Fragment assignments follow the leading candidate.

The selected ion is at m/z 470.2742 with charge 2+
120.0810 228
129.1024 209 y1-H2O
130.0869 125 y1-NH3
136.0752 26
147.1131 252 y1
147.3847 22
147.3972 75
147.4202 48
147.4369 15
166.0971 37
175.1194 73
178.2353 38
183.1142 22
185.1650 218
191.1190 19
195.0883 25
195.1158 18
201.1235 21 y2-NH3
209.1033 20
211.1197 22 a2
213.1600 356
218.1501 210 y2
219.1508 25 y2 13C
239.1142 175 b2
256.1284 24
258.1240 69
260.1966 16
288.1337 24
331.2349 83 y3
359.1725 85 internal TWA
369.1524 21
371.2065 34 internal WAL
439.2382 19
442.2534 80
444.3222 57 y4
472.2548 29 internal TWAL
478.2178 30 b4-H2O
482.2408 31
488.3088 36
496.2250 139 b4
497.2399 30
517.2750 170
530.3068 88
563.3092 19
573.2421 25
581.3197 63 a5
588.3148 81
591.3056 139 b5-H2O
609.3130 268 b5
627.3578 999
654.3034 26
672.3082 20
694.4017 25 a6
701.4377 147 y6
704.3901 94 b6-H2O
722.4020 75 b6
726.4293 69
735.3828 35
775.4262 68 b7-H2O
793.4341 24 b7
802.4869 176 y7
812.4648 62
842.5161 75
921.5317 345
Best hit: HTWALLAK [near certain]
Mods: none
Formula: C45H70N12O10
Precursor mass error: +0.1 ppm
Matched intensity: 42%
Cleavages seen: 6 of 7
Residues the ladder does not order: W3-A4

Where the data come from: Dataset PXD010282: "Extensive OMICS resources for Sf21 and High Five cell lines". Species in the dataset: Spodoptera frugiperda and Trichoplusia ni. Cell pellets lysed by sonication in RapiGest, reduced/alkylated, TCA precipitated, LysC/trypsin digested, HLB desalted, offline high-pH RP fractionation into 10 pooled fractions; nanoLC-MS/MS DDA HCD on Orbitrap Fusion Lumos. The sample was digested using trypsin. Processing: isotope clusters collapsed and converted to charge 1; other peaks left as measured.